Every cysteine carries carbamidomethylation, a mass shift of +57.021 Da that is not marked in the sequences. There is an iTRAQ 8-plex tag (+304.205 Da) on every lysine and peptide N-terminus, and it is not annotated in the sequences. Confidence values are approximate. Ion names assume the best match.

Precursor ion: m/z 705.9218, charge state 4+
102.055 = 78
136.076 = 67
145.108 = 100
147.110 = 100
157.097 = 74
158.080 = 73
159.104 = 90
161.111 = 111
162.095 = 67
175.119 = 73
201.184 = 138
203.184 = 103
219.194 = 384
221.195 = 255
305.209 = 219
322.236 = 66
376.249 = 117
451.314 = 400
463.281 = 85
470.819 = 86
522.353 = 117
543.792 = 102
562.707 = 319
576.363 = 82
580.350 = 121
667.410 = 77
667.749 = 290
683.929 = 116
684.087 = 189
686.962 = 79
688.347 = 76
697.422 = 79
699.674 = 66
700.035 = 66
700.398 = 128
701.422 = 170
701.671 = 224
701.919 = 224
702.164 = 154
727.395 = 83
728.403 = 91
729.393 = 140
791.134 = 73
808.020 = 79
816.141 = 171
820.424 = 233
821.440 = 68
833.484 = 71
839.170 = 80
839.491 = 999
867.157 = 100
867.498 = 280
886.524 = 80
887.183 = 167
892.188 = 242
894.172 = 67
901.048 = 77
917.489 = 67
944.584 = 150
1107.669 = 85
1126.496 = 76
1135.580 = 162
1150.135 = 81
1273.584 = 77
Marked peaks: 451.31 [y1 +K]; 470.82 [y3^2 +GK]; 686.96 [y4^2 +K]; 562.71 [y7^3 +AEL]; 944.58 [y9^2 +SD]; 667.75 [y10^3 +L]; 376.25 [b1 +A]; 463.28 [b2 +S]; 576.36 [b3 +I]; 820.42 [b5 +ED]; 1135.58 [b8 +LSD]; 701.42 [parent-H2O^4]; 701.67 [parent-NH3^4]; 102.06 [imm(E)]; 305.21 [cleaved tag]; 701.92 [parent-NH3^4 M+1]; 702.16 [parent-NH3^4 M+2]
Assignment: ASIEDLSDAELKGKK
Confidence: very high
Alternative assignments: none in contention
Mods: only the fixed ones | Bonds covered: 9 of 14 | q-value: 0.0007 | Neutral mass: 2819.658 Da

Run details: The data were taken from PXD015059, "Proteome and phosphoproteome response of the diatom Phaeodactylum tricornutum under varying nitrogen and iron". This sample is of Phaeodactylum tricornutum origin. Recorded for this sample: material: cells. Cleavage enzyme: trypsin. These spectra were measured on LTQ Orbitrap Velos.